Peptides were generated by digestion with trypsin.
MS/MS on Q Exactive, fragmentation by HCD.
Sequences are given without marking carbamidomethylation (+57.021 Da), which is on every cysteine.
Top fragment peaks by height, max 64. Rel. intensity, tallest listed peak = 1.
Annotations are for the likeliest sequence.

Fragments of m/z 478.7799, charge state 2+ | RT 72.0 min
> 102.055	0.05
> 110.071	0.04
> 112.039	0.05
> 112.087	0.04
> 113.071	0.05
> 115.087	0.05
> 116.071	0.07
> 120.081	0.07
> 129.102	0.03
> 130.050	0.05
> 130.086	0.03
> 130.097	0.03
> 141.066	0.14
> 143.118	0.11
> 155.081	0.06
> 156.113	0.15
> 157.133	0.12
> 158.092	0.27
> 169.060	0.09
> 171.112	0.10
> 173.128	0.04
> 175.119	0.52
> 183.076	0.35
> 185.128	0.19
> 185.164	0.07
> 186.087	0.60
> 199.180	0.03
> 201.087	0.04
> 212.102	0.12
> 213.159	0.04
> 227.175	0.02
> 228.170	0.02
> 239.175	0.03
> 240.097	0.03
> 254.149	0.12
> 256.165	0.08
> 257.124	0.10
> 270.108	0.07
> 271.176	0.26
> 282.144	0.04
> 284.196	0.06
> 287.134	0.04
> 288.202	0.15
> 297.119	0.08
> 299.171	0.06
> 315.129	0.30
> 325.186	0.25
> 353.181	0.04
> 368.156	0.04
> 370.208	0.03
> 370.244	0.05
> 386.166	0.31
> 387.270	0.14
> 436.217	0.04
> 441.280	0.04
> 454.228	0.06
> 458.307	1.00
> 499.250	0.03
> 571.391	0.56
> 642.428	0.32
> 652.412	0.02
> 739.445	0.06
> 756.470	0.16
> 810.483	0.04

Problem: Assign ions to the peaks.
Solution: 102.06: a1; 112.09: imm(R-NH3); 130.05: b1; 143.12: internal AV-CO; 157.13: internal AI-CO; 158.09: y1-NH3; 171.11: internal AV; 175.12: y1; 183.08: b2-H2O; 185.13: internal AI; 185.16: internal VL-CO; 186.09: internal AN; 201.09: b2; 213.16: internal VL; 256.17: internal AIA; 257.12: internal ANA; 271.18: y2-NH3; 284.20: internal IAV; 287.13: a3; 288.20: y2; 297.12: b3-H2O; 299.17: internal NAI; 315.13: b3; 368.16: b4-H2O; 370.21: internal ANAI; 370.24: y3-NH3; 386.17: b4; 387.27: y3; 441.28: y4-NH3; 458.31: y4; 499.25: b5; 571.39: y5; 642.43: y6; 739.45: y7-NH3; 756.47: y7; 810.48: y8-NH3

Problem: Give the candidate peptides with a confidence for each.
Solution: [+42.0106]-SANAIAVLR
Certainty: 99%